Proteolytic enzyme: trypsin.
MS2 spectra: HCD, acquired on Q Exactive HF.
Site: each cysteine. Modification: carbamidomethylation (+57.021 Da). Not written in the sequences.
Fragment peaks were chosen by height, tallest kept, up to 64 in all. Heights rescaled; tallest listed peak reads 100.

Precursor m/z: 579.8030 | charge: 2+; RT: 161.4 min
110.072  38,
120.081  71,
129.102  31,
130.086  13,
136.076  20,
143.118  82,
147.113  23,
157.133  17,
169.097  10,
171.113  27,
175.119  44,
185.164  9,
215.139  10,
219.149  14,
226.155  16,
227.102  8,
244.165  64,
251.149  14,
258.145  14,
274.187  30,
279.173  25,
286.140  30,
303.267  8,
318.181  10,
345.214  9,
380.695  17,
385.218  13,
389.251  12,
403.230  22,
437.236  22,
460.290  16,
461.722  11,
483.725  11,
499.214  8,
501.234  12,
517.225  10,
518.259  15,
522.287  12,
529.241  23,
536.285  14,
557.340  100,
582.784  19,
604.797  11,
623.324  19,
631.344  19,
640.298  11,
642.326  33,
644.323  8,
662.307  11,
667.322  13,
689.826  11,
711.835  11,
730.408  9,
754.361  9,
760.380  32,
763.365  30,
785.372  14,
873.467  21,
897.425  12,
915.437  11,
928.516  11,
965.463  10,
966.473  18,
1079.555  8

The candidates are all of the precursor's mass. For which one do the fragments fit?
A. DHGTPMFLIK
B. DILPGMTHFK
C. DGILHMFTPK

Option C, DGILHMFTPK.

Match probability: 99%
Peak assignments:
- 110.072: imm(H)
- 120.081: imm(F)
- 129.102: y1-H2O
- 130.086: y1-NH3
- 147.113: y1
- 226.155: y2-H2O
- 244.165: y2
- 258.145: a3
- 286.140: b3
- 345.214: y3
- 380.695: y6++
- 437.236: y7++
- 517.225: int. HMFT
- 522.287: y9++
- 536.285: b5
- 623.324: y5
- 667.322: b6
- 760.380: y6
- 873.467: y7
- 897.425: b8-H2O
- 915.437: b8